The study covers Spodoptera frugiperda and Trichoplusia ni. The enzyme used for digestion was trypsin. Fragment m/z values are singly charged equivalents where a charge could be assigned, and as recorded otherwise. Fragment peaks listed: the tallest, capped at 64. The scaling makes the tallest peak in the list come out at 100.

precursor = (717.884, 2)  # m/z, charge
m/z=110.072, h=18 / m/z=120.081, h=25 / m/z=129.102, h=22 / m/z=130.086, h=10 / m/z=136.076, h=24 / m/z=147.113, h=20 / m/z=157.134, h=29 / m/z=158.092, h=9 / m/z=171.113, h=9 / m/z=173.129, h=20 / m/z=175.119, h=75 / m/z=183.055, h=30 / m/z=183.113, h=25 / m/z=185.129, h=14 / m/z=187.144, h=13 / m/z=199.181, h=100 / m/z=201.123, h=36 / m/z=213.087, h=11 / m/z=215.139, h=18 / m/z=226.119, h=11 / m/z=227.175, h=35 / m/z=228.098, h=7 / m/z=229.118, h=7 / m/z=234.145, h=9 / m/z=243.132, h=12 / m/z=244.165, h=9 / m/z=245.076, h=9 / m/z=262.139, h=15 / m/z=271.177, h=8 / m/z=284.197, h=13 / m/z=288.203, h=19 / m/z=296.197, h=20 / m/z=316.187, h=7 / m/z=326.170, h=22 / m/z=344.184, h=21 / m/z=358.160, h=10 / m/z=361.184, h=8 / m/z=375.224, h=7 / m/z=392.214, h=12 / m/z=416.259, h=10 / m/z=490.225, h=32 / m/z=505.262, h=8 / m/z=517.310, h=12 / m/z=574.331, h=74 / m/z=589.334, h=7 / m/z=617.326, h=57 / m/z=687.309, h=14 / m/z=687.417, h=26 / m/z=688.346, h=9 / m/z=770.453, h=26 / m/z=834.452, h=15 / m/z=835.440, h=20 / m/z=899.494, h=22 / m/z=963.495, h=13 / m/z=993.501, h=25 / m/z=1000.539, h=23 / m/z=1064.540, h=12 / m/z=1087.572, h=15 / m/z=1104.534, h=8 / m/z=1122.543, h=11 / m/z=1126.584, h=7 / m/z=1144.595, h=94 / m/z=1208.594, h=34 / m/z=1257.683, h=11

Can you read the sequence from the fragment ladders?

The precursor is at m/z 717.884, its charge is 2+, and its neutral mass is 1433.753 Da.

From a start of water plus a proton (19.018), the y ions read from the C-terminal end:
y1 175.119: +156.101 = R
y2 288.203: +113.084 = L/I
y3 416.259: +128.056 = Q
y4 517.310: +101.051 = T
y5 574.331: +57.021 = G
y6 687.417: +113.086 = L/I
y7 834.452: +147.035 = M(+15.99)
y8 963.495: +129.043 = E
y9 1064.540: +101.045 = T
y11 1208.594: +144.054 = a gap that could be G + S
Mass difference, last y ion to MH+: 226.17 = tentatively L/I + L/I

b series from the N-terminal end, starting value H+ (1.007):
b2 227.175: +226.168 = tentatively L/I + L/I
b3 284.197: +57.022 = G

The complement of y 1064.540 lies 87.03 from b 284.197: S

From these steps alone: [gap 226.168]GSTEM[+15.9949]LGTQLR. Each L may be isoleucine.

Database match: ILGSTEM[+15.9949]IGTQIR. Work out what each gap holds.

226.168: IL, 226.168 by calculation
Total: 1433.755 Da calculated, 1433.753 Da from the precursor.

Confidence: high
Fragment annotation:
  158.092 y1-NH3
  175.119 y1
  199.181 a2
  227.175 b2
  271.177 y2-NH3
  284.197 b3
  288.203 y2
  416.259 y3
  517.310 y4
  574.331 y5
  687.417 y6
  770.453 y7-CH4SO
  834.452 y7
  899.494 y8-CH4SO
  963.495 y8
  1000.539 y9-CH4SO
  1064.540 y9
  1087.572 y10-CH4SO
  1144.595 y11-CH4SO
  1208.594 y11
  1257.683 y12-CH4SO